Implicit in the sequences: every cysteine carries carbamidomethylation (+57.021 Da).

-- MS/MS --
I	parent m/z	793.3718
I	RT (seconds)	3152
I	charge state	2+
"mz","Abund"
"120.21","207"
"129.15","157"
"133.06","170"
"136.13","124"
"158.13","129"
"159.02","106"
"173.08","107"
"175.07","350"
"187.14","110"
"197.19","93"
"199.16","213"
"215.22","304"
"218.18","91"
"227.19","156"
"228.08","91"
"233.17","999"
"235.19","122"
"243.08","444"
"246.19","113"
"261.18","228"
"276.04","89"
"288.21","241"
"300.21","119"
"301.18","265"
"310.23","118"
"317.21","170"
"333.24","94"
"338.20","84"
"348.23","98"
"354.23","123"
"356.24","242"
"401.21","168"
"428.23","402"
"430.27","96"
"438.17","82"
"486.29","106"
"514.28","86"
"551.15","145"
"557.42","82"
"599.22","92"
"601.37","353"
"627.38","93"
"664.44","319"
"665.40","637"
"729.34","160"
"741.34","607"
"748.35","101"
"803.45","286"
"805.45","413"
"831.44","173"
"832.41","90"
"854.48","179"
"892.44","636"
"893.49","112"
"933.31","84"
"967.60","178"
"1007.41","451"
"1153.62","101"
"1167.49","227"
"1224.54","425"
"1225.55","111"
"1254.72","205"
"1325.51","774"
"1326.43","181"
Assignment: FITGCDSGFGNLAAR (high, 99%)
Intensity explained: 48%
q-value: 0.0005
Protein match: Dehydrogenase/reductase SDR family member 9 (DHRS9, Q9BPW9)
Location: 33-47
Specificity: one end was not made by the enzyme
Residues whose order the peaks leave open: F1-I2, G10-N11
Ions assigned: 158.13 (y1-NH3); 175.07 (y1); 233.17 (a2); 243.08 (b2-H2O); 246.19 (y2); 261.18 (b2); 300.21 (y3-NH3); 317.21 (y3); 401.21 (b4-H2O); 430.27 (y4); 551.15 (a5); 601.37 (y6); 748.35 (y7); 805.45 (y8); 892.44 (y9); 893.49 (y9 13C); 1007.41 (y10); 1167.49 (y11); 1224.54 (y12); 1225.55 (y12 13C); 1325.51 (y13); 1326.43 (y13 13C)

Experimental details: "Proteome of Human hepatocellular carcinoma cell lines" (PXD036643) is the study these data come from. Organism of origin: Homo sapiens. Conditions of this sample: run type: fraction series; strain: HCCLM3; material: cultured cells; health: hepatocellular carcinoma; medium: DMEM with 10% fetal bovine serum; extract: whole-cell lysate tryptic peptides, high-pH reversed-phase fractionated; fraction: 6. Enzyme: trypsin. Data were collected with HCD fragmentation on Q Exactive HF. Low-resolution MS/MS; allow 0.5 m/z on fragment masses.